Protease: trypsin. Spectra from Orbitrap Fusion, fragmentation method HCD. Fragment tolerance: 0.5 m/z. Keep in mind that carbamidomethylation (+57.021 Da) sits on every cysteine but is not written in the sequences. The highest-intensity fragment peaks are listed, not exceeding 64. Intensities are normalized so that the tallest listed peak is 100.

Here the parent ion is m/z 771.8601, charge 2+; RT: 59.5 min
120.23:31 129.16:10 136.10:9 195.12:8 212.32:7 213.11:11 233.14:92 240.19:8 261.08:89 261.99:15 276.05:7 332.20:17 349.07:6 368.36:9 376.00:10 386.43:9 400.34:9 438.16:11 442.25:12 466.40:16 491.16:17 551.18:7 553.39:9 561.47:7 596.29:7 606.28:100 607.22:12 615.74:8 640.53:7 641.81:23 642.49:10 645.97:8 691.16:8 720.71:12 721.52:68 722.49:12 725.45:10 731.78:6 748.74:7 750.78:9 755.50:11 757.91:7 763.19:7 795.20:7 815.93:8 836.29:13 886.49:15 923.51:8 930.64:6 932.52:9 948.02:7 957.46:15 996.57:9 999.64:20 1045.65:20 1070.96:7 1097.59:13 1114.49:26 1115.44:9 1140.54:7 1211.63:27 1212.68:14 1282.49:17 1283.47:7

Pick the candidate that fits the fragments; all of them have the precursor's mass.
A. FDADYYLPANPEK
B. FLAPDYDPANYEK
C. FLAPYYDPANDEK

Select B (FLAPDYDPANYEK).

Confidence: very high
Marked peaks:
  129.16 y1-H2O
  136.10 imm. Y
  233.14 a2
  261.08 b2
  276.05 y2
  332.20 b3
  553.39 y4
  606.28 y10++
  641.81 y11++
  721.52 y6
  722.49 y6 iso1
  836.29 y7
  999.64 y8
  1114.49 y9
  1115.44 y9 iso1
  1211.63 y10
  1212.68 y10 iso1
  1282.49 y11
  1283.47 y11 iso1